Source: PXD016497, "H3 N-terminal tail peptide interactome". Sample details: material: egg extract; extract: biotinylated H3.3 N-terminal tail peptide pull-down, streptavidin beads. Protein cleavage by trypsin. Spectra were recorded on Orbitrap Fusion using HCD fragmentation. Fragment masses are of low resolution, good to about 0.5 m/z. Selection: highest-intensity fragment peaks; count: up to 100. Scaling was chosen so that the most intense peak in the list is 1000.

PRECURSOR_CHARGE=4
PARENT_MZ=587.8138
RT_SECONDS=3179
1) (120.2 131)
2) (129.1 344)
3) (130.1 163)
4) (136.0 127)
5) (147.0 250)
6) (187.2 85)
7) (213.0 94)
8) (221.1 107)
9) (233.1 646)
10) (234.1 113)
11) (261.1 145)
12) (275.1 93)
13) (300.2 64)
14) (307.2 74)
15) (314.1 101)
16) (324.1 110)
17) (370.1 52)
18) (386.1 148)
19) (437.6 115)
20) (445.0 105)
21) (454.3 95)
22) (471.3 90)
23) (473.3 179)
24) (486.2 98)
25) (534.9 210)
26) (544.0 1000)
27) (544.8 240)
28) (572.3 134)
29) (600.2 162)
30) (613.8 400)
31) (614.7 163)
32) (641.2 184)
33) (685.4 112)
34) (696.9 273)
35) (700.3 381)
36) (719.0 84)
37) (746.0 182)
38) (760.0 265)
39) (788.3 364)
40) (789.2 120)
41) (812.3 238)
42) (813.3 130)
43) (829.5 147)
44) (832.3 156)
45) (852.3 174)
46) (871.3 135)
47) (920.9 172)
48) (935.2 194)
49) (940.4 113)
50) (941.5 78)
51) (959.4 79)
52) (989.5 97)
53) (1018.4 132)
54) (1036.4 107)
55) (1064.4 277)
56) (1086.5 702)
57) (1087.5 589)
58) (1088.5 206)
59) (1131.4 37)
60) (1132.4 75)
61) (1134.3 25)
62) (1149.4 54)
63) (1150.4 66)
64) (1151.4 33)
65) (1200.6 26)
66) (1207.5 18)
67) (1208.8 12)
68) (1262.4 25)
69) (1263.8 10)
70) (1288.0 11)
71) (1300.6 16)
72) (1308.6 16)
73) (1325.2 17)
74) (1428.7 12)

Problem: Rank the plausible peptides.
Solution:
1. LFTFHADICTLPDTEKQIKK, 99%

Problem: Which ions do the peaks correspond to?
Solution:
147.0 y1 +K
275.1 y2 +K
989.5 y8
1086.5 y9 +P
544.0 y9^2
600.2 y10^2 +L
852.3 y15^2
920.9 y16^2 +H
696.9 y18^3 +TF
746.0 y19^3 +F
261.1 b2 +LF
832.3 b7
473.3 b8^2 +I
1149.4 b10 +CT
1262.4 b11 +L
788.3 b14^2 +PDT
129.1 y1-H2O
370.1 y3-H2O
1131.4 b10-H2O
233.1 a2
120.2 imm. F
1087.5 y9+i

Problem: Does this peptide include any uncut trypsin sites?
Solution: Count: 2. Location: after K16 and K19.

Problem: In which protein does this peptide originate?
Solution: Albumin (ALB, P02769, Bos taurus), residues 529 to 548.

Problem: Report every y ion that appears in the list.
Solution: y1, y2, y8, y9, y10, y15, y16, y18 and y19.

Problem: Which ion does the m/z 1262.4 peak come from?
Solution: The signal at m/z 1262.4 corresponds to b11, namely the first 11 residues (LFTFHADICTL), charge 1+.